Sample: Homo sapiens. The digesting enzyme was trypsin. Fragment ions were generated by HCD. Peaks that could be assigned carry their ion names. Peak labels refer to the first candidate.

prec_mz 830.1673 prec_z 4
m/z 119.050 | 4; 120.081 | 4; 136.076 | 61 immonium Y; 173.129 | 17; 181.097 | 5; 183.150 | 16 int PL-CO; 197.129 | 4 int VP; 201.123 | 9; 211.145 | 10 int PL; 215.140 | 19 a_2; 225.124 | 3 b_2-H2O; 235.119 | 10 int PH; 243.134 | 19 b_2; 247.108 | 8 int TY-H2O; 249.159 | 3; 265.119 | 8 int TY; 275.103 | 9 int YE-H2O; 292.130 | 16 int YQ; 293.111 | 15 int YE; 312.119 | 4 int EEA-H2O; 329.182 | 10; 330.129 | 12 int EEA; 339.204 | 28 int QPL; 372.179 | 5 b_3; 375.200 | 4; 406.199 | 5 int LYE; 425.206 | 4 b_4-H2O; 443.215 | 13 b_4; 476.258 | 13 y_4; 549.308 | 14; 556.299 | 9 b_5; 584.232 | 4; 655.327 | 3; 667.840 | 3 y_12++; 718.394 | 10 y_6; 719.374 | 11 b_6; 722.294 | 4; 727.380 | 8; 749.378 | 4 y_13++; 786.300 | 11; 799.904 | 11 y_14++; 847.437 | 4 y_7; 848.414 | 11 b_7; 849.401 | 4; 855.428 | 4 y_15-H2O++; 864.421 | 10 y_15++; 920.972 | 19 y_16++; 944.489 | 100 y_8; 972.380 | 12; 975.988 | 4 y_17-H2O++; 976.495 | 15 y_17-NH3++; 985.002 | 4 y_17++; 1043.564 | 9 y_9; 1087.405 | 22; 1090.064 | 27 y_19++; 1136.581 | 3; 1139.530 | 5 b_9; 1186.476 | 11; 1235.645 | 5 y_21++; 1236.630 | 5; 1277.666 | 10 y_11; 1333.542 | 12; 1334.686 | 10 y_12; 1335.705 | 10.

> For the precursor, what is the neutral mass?
The value is 3316.640 Da, the product of (m/z − 1.00728) and 4.

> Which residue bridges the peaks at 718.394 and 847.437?
The two peaks differ by 129.043; this matches glutamate (E), residue mass 129.043.

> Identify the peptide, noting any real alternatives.
LEEALYEYQPLQIETYGPHVPELEMLGR (0.99)

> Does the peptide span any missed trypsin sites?
The peptide contains none.

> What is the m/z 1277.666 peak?
The m/z 1277.666 peak is y_11, meaning the last 11 residues (PHVPELEMLGR), charge 1+.

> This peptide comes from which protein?
CDK-activating kinase assembly factor MAT1 (MNAT1, P51948), residues 241 to 268.